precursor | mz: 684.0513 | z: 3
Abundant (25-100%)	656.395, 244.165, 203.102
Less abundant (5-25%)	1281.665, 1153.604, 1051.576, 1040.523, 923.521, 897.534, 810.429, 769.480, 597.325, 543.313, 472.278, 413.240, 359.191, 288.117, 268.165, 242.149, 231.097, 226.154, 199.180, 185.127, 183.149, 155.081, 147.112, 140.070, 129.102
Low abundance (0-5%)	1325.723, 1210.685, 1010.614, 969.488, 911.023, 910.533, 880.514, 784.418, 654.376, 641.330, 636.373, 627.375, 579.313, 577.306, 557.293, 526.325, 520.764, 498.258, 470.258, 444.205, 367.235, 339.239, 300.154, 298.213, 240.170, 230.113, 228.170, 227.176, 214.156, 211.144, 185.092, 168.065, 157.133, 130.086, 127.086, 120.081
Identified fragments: 147.112 y1 +K, 244.165 y2 +P, 359.191 y3 +D, 472.278 y4 +L, 543.313 y5 +A, 656.395 y6 +L, 769.480 y7 +I, 897.534 y8 +Q, 1010.614 y9 +L, 1325.723 y12 +DEA, 910.533 y17++, 231.097 b2 +TE, 288.117 b3 +G, 498.258 b5 +PI, 597.325 b6 +V, 969.488 b9 +KDE, 1040.523 b10 +A, 520.764 b10++, 1153.604 b11 +L, 577.306 b11++, 1281.665 b12 +Q, 641.330 b12++, 129.102 y1-H2O, 130.086 y1-NH3, 226.154 y2-H2O, 880.514 y8-NH3, 579.313 b6-H2O, 203.102 a2, 470.258 a5, 127.086 int. GP-CO, 155.081 int. GP, 157.133 int. AL-CO, 183.149 int. PI-CO, 185.127 int. AL, 199.180 int. IL-CO, 211.144 int. PI, 214.156 int. LQ-CO, 227.176 int. IL, 228.170 int. VK, 242.149 int. LQ, 268.165 int. GPI, 298.213 int. ILA, 300.154 int. ALD, 367.235 int. GPIV, 413.240 int. LALD, 444.205 int. KDEA
Best candidate: TEGPIVKDEALQILALDPK (99%)
Modifications: none | Share of listed intensity explained: 85% | Backbone bonds with an ion: 15 of 18 | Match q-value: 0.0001 | Protein: Activity-dependent neuroprotector homeobox protein 2 (ADNP2, Q6IQ32) | Position in protein: 1026-1044 | Neutral mass: 2049.132 Da | Residues whose order the peaks leave open: T1-E2, P4-I5, D8-E9

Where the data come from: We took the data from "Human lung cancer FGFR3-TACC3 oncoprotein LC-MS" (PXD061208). Sample organism: Homo sapiens. The sample: strain: A549; material: cell lysate immunoprecipitate; genotype: FGFR3 overexpression; extract: anti-FLAG immunoprecipitation. Protease: trypsin. Mass spectrometer: Orbitrap Exploris 480. Fragmentation method: HCD.